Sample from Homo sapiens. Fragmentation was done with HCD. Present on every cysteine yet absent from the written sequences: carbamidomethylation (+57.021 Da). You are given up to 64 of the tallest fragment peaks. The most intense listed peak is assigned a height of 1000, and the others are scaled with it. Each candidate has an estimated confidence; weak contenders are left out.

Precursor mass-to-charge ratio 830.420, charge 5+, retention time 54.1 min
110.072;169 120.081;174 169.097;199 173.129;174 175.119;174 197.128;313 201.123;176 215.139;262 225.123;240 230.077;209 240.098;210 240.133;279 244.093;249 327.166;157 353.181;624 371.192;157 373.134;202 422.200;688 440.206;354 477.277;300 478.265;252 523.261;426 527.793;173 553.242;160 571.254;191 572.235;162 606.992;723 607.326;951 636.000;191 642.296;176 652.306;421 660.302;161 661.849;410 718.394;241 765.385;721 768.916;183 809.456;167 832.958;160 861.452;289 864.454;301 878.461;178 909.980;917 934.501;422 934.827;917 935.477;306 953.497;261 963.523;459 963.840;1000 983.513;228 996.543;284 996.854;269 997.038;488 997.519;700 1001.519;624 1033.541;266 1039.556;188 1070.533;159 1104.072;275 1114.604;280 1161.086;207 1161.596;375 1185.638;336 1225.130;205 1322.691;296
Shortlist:
#1 GAAKMLLHSEQHPGQLKDNVSSPGGATIHALHVLESGGFR via the M+1 peak (about even)
#2 GAAKMLLHSEQ[+0.9840]HPGQLKDNVSSPGGATIHALHVLESGGFR (less likely)
#3 GAAKMLLHSEQHPGQ[+0.9840]LKDNVSSPGGATIHALHVLESGGFR (less likely)
#4 GAAKMLLHSEQHPGQLKDN[+0.9840]VSSPGGATIHALHVLESGGFR (less likely)
From protein: Pyrroline-5-carboxylate reductase 1, mitochondrial (PYCR1, P32322); Residues: 212-251; Observed mass: 4147.064 Da (M+1 peak)
Ion assignments for the leading candidate: immonium H = 110.072 | immonium F = 120.081 | y1 = 175.119 | int(VSSP) = 371.192 | y5 = 523.261 | y18+++ = 606.992 | y18+++ isotope = 607.326 | y19+++ = 636.000 | y6 = 652.306 | y12++ = 661.849 | y13++ = 718.394 | y7 = 765.385 | y14++ = 768.916 | y17++ = 861.452 | y8 = 864.454 | y18++ = 909.980 | y19++ = 953.497 | y9-H2O = 983.513 | y9 = 1001.519 | y10 = 1114.604 | y23++ = 1161.086 | y23++ isotope = 1161.596 | y11 = 1185.638 | y24++ = 1225.130 | y12 = 1322.691